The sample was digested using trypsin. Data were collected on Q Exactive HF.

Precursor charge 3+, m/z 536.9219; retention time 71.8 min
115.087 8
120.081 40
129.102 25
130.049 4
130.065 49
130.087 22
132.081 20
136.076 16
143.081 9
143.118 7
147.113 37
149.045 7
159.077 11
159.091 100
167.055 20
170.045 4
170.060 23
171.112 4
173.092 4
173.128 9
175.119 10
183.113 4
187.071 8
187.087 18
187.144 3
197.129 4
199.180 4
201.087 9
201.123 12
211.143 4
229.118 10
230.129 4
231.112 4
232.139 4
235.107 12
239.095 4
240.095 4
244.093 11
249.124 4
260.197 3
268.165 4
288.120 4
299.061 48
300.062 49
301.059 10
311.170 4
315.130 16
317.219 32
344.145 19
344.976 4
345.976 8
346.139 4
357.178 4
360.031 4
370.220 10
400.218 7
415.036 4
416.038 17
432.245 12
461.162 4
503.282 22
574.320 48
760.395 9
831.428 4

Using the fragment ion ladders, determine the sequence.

The precursor's neutral mass is 1607.744 Da, given m/z 536.9219 and charge 3+.

y ladder, starting at 19.018 for water plus a proton, read from the C-terminus:
y1 147.113: +128.095 = K
y2 260.197: +113.084 = L/I
y3 317.219: +57.022 = G
y4 432.245: +115.026 = D
y5 503.282: +71.037 = A
y6 574.320: +71.038 = A
y7 760.395: +186.075 = W
y8 831.428: +71.033 = A
The last y ion falls 777.32 short of MH+, which corresponds to a gap that this step does not resolve

The b ladder begins at 1.007 (a proton) and is read from the N-terminus:
b2 229.118: +228.111 = a gap consistent with D + L/I, or E + V, or M + P
b3 344.145: +115.027 = D

Joining the ladders at b 344.145 and y 831.428: 434.19 = a gap that this step does not resolve

So far the sequence reads [228.111]D[434.19]AWAADGLK, with masses in place of the unread parts. Read L as L or I.

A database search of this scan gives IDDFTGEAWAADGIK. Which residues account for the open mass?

Gap 228.111 -> ID (228.111)
Gap 434.19 -> FTGE (434.180)
Its calculated mass is 1607.747 Da, and the precursor gives 1607.744.

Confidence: 0.99
What each peak is:
mz,ion
159.091,W immonium
574.320,y6+
120.081,F immonium
147.113,y1+
317.219,y3+
129.102,y1-H2O+
503.282,y5+
130.087,y1-NH3+
344.145,b3+
315.130,AADG internal
201.123,a2+
432.245,y4+
244.093,ADG internal
159.077,TG internal
229.118,b2+
760.395,y7+
143.081,AA internal
201.087,EA internal
115.087,AA-CO internal
187.071,GE internal
143.118,GI-CO internal
249.124,FT internal
171.112,GI internal
831.428,y8+
231.112,FT-H2O internal
357.178,ADGI internal
173.092,EA-CO internal
288.120,TGE internal
260.197,y2+